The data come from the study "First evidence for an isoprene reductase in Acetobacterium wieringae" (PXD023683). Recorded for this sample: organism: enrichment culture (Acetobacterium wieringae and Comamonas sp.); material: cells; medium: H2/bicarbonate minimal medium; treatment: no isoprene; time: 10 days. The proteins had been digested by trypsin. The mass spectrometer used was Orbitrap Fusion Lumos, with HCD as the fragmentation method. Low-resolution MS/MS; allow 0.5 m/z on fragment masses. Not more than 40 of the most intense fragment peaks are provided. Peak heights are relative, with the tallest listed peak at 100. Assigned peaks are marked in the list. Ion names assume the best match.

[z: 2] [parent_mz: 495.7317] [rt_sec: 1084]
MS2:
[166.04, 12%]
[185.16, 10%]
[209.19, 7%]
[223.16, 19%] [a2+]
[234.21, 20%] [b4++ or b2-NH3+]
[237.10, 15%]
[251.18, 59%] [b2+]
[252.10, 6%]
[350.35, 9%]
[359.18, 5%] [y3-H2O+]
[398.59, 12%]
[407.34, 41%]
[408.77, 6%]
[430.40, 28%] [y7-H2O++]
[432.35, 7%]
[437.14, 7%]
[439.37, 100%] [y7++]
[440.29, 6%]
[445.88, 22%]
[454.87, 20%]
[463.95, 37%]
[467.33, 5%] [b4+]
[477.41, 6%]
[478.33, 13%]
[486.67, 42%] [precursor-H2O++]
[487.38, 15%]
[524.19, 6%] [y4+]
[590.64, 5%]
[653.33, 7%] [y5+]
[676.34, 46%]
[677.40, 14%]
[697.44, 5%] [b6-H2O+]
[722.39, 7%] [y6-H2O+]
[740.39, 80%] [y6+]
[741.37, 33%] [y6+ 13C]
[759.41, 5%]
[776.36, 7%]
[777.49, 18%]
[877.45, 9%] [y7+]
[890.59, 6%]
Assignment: LHSEM[Oxidation]TEK [98%]
Error: +0.1 ppm
Intensity explained: 54%
Bond coverage: 4 of 7